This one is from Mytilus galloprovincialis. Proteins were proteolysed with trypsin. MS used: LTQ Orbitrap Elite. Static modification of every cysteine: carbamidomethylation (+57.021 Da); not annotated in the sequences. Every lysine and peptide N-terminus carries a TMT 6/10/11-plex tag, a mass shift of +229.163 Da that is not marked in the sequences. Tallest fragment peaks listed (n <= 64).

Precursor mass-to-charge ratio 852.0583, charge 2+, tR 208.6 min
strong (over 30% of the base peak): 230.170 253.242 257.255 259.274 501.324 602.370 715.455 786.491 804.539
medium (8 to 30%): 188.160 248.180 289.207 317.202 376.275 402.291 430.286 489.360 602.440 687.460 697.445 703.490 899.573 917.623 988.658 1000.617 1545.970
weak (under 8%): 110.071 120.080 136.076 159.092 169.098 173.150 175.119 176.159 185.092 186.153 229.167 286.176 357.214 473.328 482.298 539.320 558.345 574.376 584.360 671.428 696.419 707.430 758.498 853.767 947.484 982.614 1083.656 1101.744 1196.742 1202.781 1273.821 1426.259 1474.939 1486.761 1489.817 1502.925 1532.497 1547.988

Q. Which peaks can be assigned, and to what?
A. [(376.275, "y(1)"), (489.360, "y(2)"), (602.440, "y(3)"), (703.490, "y(4)"), (804.539, "y(5)"), (917.623, "y(6)"), (988.658, "y(7)"), (1101.744, "y(8)"), (1202.781, "y(9)"), (1273.821, "y(10)"), (317.202, "b(1)"), (430.286, "b(2)"), (501.324, "b(3)"), (602.370, "b(4)"), (715.455, "b(5)"), (786.491, "b(6)"), (899.573, "b(7)"), (1000.617, "b(8)"), (584.360, "b(4)-H2O"), (697.445, "b(5)-H2O"), (982.614, "b(8)-H2O"), (1083.656, "b(9)-H2O"), (1196.742, "b(10)-H2O"), (289.207, "a(1)"), (402.291, "a(2)"), (473.328, "a(3)"), (574.376, "a(4)"), (687.460, "a(5)"), (758.498, "a(6)"), (286.176, "int(IAT)"), (357.214, "int(ATLA)"), (230.170, "tag ion")]

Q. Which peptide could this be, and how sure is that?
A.
* SIATLAITTLLK (prob. 99%)

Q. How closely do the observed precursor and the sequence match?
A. Since the calculated m/z is 852.0578, the error works out to +0.6 ppm.

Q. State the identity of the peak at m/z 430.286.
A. It is b(2) at m/z 430.286: the first 2 residues (SI), charge 1+.

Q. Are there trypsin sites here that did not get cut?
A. Zero missed sites.

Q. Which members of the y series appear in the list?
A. y1, y2, y3, y4, y5, y6, y7, y8, y9 and y10.